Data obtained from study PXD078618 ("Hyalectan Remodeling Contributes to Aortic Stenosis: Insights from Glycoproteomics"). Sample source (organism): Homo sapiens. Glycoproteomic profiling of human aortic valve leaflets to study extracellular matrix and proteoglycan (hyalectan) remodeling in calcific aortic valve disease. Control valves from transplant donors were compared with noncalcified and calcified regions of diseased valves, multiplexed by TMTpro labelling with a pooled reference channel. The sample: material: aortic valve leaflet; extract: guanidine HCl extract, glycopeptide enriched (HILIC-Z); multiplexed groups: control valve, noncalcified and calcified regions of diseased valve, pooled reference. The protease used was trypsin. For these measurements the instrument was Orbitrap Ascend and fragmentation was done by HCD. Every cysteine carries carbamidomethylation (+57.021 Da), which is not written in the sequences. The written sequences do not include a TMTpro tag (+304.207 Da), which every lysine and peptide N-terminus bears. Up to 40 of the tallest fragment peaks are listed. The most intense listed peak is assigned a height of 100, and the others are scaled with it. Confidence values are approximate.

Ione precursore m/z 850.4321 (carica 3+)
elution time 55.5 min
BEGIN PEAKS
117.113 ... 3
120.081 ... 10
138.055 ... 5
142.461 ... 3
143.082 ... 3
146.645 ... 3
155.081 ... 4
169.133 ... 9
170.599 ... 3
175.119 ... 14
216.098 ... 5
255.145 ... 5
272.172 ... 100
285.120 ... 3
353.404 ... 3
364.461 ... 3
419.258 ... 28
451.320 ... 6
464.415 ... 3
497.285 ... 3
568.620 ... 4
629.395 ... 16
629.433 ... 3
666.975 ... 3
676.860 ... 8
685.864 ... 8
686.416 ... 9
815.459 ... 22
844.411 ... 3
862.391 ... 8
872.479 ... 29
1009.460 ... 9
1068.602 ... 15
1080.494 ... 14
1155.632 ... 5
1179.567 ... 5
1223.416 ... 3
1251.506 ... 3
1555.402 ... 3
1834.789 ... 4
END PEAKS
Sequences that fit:
  NPLGEGPVSNTVAFSTESADPR (prob. 99%)
Mods: only the fixed ones
Calculated mass: 2548.2730 Da
Share of listed intensity explained: 76%
Cleavages seen: 13 of 21
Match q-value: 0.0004
Protein's organism: Homo sapiens
Observed mass: 2548.274 Da
Residues the ladder does not order: P2-L3, P7-V8, N10-T11, S15-D20
Peak assignments:
y1	175.119
y2	272.172
y8	862.391
y9	1009.460
y10	1080.494
y11	1179.567
b1	419.258
b3	629.395
b4	686.416
b5	815.459
b6	872.479
b8	1068.602
b9	1155.632
y2-NH3	255.145
int. GP	155.081
int. NT	216.098
Imm-F	120.081